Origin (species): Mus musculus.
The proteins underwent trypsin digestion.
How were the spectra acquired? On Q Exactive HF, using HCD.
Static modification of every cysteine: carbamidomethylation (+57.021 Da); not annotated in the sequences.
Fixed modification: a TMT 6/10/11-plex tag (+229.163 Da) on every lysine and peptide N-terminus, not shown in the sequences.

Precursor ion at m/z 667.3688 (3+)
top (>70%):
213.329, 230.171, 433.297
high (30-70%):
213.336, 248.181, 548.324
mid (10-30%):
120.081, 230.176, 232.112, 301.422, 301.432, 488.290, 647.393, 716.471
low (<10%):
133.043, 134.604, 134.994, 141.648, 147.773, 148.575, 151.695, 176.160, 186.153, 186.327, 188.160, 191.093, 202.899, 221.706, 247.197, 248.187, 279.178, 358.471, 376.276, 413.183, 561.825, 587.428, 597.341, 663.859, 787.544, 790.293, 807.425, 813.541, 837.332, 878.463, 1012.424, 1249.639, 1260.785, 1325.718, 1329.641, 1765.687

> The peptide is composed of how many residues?
The peptide has 11 residues.

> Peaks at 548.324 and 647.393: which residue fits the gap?
The step is 99.069; valine (V) has residue mass 99.068 and matches it.

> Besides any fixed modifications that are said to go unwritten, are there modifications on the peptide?
No.

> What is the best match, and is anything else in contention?
KEVCFACVDGK
Estimated confidence: 99%

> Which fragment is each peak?
Imm-F 120.081 | Imm-C(cam) 133.043 | intact tag 230.171 | y1 376.276 | y2 433.297 | b4^2 488.290 | y3 548.324 | b5^2 561.825 | b1 587.428 | b6^2 597.341 | y4 647.393 | b2 716.471 | a3 787.544 | y5 807.425 | y6 878.463

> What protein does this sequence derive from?
Clathrin heavy chain 1 (Cltc, Q68FD5), residues 1254 to 1264; it is shared, with other genes numbering 1.

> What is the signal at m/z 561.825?
m/z: 561.825 | Ion: b5^2 | Description: the first 5 residues (KEVCF), charge 2+